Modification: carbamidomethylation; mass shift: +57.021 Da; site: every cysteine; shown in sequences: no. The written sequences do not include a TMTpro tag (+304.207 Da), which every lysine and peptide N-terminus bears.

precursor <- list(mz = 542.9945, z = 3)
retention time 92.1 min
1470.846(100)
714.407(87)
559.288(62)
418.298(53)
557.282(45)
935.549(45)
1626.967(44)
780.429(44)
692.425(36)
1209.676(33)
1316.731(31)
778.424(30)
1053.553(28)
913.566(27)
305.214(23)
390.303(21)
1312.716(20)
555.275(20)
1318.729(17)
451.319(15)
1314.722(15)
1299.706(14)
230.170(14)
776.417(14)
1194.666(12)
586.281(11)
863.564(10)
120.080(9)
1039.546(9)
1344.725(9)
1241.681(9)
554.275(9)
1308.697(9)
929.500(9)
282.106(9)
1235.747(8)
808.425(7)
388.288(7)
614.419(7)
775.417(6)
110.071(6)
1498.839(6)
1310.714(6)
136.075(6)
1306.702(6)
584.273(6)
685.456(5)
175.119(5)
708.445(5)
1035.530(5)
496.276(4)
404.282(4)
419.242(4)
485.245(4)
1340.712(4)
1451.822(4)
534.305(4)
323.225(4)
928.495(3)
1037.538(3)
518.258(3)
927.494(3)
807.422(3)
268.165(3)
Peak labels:
451.32  y1 +K
692.43  y4 +PGS
1209.68  y9
418.30  b1 +L
614.42  b3 +PV
685.46  b4 +A
935.55  b6 +LD[Cation:Na]
390.30  a1
1626.97  precursor
305.21  tag ion
Shortlist:
#1 LPVALDPGSK with a sodium ion in place of a proton (+21.982 Da); the site is not settled - fairly high
Source protein: Dolichyl-diphosphooligosaccharide--protein glycosyltransferase subunit 1 (Rpn1, Q91YQ5); Precursor neutral mass: 1625.962 Da

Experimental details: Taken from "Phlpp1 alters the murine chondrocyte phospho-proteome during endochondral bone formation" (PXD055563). The biological source of the sample is Mus musculus. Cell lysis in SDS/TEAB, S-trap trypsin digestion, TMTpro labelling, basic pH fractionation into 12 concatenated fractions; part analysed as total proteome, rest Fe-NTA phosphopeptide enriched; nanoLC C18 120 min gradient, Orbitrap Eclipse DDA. Sample conditions: material: chondrocytes; extract: total protein (unenriched); fraction: 03. The protease used was trypsin.